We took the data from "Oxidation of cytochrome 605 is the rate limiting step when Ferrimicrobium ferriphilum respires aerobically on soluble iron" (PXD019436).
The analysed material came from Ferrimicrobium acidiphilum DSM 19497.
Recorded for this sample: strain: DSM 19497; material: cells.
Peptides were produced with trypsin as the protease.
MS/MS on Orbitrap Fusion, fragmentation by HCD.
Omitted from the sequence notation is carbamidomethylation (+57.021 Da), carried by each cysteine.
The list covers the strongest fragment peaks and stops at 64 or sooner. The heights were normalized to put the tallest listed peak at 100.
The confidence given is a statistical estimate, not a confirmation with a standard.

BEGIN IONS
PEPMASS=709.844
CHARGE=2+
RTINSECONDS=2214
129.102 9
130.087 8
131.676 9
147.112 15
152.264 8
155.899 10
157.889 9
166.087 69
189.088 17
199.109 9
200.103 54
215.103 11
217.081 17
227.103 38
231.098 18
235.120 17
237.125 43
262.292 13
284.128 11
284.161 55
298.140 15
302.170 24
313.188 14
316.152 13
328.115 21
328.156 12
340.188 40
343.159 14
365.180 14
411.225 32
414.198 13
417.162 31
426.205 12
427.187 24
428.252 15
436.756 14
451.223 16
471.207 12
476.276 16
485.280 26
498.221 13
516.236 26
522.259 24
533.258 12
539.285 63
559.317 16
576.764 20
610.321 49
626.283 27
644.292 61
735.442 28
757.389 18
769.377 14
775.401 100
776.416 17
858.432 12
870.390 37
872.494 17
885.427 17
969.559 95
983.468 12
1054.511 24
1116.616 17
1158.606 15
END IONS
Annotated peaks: 166.087: y1 +F, 237.125: y2 +A, 365.180: y3 +Q, 775.401: y7, 215.103: b2 +VD, 316.152: b3 +T, 516.236: b5 +EA, 644.292: b6 +Q, 870.390: b8 +PE, 983.468: b9 +L, 1054.511: b10 +A, 757.389: y7-H2O, 298.140: b3-H2O, 427.187: b4-H2O, 498.221: b5-H2O, 626.283: b6-H2O, 313.188: int LAQ, 340.188: int PEL, 411.225: int PELA, 417.162: int DTEA, 539.285: int PELAQ, 610.321: int PELAQA
Top hit: VDTEAQPELAQAF
Assignment confidence: confident
Modified residues: none
Elemental formula: C62H95N15O23
Calculated monoisotopic mass: 1417.6725 Da
Explained intensity: 47%
Cleavages seen: 9 of 12
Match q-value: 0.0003
Protein: Thioredoxin (trxC, A0A0D8FYM1)
Neutral mass: 1417.673 Da
Cleavage: one end was not made by the enzyme
Order not fixed by the main ion series: V1-D2, E4-A5, P7-E8